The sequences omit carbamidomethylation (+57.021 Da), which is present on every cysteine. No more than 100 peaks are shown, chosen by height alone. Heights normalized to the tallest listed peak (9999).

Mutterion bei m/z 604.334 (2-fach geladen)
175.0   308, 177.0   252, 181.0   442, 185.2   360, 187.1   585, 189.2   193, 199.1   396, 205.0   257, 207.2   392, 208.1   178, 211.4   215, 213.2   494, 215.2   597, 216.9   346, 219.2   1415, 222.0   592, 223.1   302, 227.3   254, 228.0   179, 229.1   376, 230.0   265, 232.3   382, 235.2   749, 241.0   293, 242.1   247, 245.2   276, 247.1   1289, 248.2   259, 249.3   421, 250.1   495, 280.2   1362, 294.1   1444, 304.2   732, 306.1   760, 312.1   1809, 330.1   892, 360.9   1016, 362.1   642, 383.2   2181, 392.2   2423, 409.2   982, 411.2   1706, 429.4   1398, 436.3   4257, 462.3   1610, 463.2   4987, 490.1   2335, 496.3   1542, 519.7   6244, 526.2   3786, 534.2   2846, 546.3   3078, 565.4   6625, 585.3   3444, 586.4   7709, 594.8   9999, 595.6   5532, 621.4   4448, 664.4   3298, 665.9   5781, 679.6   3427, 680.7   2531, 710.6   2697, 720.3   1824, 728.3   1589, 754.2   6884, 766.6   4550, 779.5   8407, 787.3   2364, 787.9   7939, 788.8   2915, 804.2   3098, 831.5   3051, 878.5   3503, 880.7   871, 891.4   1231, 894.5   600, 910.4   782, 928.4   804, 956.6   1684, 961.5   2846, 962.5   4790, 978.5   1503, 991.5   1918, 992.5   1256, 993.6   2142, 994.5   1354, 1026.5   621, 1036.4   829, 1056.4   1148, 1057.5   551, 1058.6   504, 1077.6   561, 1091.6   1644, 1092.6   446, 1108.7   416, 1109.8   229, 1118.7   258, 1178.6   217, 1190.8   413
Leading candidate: ESIVDVEGVVR(+6.02), secure, 99%
Modifications: a heavy SILAC label on R11
Share of listed intensity explained: 22%
Bond coverage: 8 of 10
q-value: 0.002
Organism: Homo sapiens
Neutral mass: 1206.653 Da
Order not fixed by the main ion series: E1-S2, G8-V9
Fragment ions:
y1+: 181.0
a2+: 189.2
b2-H2O+: 199.1
y2+: 280.2
b3-H2O+: 312.1
b3+: 330.1
b4-H2O+: 411.2
y4+: 436.3
y9++: 496.3
b5-H2O+: 526.2
y5+: 565.4
y6+: 664.4
y7+: 779.5
y8+: 878.5
b9-H2O+: 910.4
b9+: 928.4
y9+: 991.5
y9+ 13C: 992.5

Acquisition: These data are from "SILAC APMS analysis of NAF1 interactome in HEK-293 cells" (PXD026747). Sample species: Homo sapiens. Sample details: strain: Flp-In T-REx 293; material: cells; time: 3 h induction. Digestion of the proteins employed trypsin. MS instrument: LTQ Orbitrap Elite. MS2 resolution: low (0.5 m/z tolerance).